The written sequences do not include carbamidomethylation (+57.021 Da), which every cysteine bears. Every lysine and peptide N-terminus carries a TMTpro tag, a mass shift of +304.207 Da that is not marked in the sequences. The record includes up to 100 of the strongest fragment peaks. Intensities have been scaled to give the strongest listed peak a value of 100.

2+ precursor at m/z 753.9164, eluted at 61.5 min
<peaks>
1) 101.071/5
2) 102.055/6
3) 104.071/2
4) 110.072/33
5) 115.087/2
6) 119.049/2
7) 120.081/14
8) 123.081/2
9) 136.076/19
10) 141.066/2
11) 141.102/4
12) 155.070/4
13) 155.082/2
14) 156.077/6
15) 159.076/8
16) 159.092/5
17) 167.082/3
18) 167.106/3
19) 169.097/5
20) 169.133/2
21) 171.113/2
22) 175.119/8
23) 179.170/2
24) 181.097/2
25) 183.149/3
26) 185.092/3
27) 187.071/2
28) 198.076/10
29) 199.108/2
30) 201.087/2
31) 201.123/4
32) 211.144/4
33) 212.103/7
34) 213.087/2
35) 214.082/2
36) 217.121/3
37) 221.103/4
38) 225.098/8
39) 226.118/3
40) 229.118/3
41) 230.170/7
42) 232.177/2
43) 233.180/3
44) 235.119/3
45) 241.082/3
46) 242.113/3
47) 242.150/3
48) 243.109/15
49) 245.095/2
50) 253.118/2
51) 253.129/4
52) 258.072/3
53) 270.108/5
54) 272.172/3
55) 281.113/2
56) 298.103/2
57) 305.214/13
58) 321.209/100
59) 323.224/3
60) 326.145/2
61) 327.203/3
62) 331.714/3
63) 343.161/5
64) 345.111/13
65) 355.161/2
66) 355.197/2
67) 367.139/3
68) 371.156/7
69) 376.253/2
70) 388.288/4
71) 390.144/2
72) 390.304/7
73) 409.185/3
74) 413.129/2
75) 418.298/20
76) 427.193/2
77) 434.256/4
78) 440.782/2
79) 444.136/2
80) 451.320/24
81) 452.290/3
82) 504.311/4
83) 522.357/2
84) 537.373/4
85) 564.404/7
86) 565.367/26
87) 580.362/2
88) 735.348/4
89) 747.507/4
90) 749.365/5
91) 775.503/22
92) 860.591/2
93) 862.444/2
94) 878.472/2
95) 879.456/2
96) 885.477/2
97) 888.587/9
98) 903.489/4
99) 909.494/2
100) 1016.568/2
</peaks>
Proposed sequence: LFPLIQTM(+15.99)HS
Estimated probability: 99%
Other contenders: nothing close
Molecular formula: C63[13C]7H112N14[15N]2O18S; Calculated mass: 1505.8237 Da; Error: -3.6 ppm; Share of listed intensity explained: 32%; Bonds covered: 6 of 9; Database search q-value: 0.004; Protein match: Polyadenylate-binding protein 4 (PABPC4, Q13310); Protein positions: 575-584; Protein's organism: Homo sapiens; Neutral mass: 1505.818 Da; Peptide ends: one end was not made by the enzyme; Residues whose order the peaks leave open: P3-L4, Q6-T7, H9-S10
Fragment ions: imm Q (101.071) | imm H (110.072) | imm F (120.081) | y2-18 (225.098) | y2 (243.109) | intact tag (305.214) | y3-64 (326.145) | y3 (390.144) | a1 (390.304) | b1 (418.298) | y4-64 (427.193) | a2 (537.373) | b2 (565.367) | a4 (747.507) | b4 (775.503) | a5 (860.591) | y8-64 (878.472) | b5 (888.587)

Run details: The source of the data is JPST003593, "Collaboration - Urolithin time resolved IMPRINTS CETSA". This one is from Homo sapiens. Recorded for this sample: strain: HEK293; material: cells; fraction: 2. The protein sample was treated with trypsin for digestion. Acquisition: HCD on Q Exactive.